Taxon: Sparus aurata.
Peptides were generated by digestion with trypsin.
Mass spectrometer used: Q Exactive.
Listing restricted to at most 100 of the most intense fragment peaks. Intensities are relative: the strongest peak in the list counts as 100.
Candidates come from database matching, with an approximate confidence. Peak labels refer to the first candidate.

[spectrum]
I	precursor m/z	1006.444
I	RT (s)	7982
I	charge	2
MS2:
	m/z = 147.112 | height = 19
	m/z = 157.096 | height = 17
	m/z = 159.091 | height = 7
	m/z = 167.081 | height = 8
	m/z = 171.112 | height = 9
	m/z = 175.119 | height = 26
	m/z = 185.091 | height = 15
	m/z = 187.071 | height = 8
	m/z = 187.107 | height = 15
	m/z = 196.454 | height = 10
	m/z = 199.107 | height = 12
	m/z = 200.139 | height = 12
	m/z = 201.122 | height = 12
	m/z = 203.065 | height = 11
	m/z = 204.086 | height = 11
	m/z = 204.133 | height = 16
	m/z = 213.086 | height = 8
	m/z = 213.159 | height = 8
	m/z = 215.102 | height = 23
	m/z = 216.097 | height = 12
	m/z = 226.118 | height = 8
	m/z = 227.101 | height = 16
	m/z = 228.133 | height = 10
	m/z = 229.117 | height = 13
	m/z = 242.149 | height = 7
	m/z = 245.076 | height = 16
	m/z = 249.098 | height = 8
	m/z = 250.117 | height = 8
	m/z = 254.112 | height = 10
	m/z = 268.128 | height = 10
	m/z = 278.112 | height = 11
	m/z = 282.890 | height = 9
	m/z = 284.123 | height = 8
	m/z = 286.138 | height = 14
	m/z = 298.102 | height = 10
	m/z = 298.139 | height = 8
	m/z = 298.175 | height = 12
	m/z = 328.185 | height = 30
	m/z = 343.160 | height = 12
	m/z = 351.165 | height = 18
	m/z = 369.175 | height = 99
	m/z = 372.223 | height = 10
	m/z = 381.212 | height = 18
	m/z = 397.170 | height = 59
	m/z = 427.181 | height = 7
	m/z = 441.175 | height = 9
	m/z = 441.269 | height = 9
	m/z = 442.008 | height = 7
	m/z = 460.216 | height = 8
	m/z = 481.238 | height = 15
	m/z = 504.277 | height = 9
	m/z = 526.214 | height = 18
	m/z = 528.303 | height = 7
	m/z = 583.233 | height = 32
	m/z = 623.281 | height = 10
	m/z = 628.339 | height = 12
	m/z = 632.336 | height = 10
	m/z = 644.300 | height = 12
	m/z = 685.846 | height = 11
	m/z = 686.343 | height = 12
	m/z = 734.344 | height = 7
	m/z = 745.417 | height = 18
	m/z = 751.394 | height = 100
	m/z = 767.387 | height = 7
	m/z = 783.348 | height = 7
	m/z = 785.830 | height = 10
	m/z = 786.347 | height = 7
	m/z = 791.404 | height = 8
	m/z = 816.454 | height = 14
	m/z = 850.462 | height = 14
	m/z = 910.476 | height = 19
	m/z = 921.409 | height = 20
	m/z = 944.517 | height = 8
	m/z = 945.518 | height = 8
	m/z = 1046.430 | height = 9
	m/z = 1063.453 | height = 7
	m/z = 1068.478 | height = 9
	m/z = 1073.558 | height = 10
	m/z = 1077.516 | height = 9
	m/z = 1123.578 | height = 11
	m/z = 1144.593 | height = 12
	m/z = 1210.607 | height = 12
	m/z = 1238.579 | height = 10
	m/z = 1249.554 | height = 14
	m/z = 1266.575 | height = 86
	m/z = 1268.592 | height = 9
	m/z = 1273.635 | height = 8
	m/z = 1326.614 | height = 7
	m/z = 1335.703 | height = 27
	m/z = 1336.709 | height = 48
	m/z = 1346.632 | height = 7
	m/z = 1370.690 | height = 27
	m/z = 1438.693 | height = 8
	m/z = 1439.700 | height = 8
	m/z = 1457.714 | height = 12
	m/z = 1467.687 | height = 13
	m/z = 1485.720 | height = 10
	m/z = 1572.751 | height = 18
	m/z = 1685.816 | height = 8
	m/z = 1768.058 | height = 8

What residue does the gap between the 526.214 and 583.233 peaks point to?
Between the peaks lies a gap of 57.019, matching glycine (G), for which the residue mass is 57.021.

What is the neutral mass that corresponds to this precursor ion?
Subtract 1.00728 from the m/z and multiply the result by 2: 2010.873 Da.

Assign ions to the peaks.
147.112: y1 +K
204.133: y2 +G
481.238: y4 +NY
644.300: y5 +Y
921.409: y7 +NY
1068.478: y8 +F
1266.575: y10 +PT
298.102: b3 +(pyro)-QEG
397.170: b4 +V
526.214: b5 +E
583.233: b6 +G
187.107: y2-17
1249.554: y10-17
213.086: a2
369.175: a4
268.128: EGV-18 internal
286.138: EGV internal
343.160: GVEG internal
441.175: NYY internal
460.216: PTFN internal
623.281: PTFNY internal
786.347: PTFNYY internal

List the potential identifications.
* (pyro)-QEGVEGYPTFNYYNYGK (99%)
Likely also present: DVILSSSTSC(cam)LVPSSVFSK, 2+, precursor 1007.02. Ions: b2 215.102, b3 328.185, y3 381.212, b4 441.269, b5 528.303, y7 751.394, y8 850.462, y10 1123.578, y11 1210.607, y14 1485.720, y15 1572.751